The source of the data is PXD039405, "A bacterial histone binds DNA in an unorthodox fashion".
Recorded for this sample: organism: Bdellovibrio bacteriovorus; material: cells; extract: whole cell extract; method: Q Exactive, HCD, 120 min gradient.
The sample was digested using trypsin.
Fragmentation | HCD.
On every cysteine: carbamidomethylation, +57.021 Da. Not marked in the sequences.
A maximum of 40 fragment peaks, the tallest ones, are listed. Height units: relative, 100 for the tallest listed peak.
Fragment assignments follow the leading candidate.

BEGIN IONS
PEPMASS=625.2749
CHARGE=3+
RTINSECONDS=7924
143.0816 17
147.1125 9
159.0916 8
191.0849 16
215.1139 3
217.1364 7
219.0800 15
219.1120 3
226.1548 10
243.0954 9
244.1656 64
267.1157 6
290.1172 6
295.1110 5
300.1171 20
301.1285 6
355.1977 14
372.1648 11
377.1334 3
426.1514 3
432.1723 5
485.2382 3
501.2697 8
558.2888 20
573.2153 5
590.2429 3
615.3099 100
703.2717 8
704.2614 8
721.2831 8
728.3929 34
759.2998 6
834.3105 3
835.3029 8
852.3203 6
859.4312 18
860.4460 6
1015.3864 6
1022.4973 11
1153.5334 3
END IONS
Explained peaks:
- y1, 147.11
- y2, 244.17
- y5, 501.27
- y6, 558.29
- y7, 615.31
- y8, 728.39
- y9, 859.43
- y10, 1022.50
- y11, 1153.53
- b2, 219.08
- b3, 290.12
- b5, 590.24
- b6, 721.28
- b7, 852.32
- b8, 1015.39
- y2-H2O, 226.15
- y3-H2O, 355.20
- b5-NH3, 573.22
- b6-H2O, 703.27
- b7-H2O, 834.31
- a2, 191.08
- int. MY-CO, 267.12
- int. MY, 295.11
- int. WN, 301.13
- int. AWN, 372.16
- int. NMM, 377.13
- int. MMY, 426.15
- int. WNM, 432.17
- imm. W, 159.09
Suggested sequence: SMAWNMMYMLGGGAEPK
Assignment confidence: almost certain, 99%
Formula: C81H124N20O23S4
Calculated monoisotopic mass: 1872.8031 Da
Error: -0.1 ppm
Share of listed intensity explained: 82%
Cleavages seen: 12 of 16
Protein: Citrate synthase (B9G79_15575, A0A1Z3NBN3)
Precursor neutral mass: 1872.803 Da